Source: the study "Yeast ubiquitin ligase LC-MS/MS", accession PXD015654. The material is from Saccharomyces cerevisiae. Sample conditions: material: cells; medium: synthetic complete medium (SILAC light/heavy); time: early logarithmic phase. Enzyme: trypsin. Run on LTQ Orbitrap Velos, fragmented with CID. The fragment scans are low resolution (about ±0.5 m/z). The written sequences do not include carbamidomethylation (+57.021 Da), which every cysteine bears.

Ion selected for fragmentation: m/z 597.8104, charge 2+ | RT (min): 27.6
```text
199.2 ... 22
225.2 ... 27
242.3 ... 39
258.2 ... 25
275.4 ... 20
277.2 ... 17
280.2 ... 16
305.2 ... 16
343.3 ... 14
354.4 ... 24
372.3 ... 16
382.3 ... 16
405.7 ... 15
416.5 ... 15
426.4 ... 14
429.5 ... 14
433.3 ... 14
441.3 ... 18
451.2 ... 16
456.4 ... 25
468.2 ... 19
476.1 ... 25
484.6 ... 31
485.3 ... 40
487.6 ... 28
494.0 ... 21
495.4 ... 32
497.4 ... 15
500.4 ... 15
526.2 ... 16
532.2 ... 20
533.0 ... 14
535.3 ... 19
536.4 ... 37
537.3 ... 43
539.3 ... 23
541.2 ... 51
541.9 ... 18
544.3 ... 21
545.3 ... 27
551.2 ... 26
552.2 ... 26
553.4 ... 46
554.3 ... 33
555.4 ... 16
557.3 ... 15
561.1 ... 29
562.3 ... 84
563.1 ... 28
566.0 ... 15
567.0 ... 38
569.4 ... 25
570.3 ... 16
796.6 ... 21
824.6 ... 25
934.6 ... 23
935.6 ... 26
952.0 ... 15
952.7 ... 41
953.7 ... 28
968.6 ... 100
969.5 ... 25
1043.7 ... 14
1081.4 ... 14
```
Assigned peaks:
- a2, 199.2
- y3, 429.5
- y7++ or b8-H2O++, 456.4
- y8++, 484.6
- b5, 536.4
- y9++, 541.2
- y4, 544.3
- y8, 968.6
- y8 M+1, 969.5
- y9, 1081.4
Possible sequences:
1. IIGDHDDYIK[Label:13C(6)] (0.99)
Mods: a heavy SILAC label on K10
Cleavages seen: 5 of 9
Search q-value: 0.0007
Protein match: DUB-associated factor 1 (DUF1, Q99247)
Stretches of unproven order: G3-H5, Y8-K10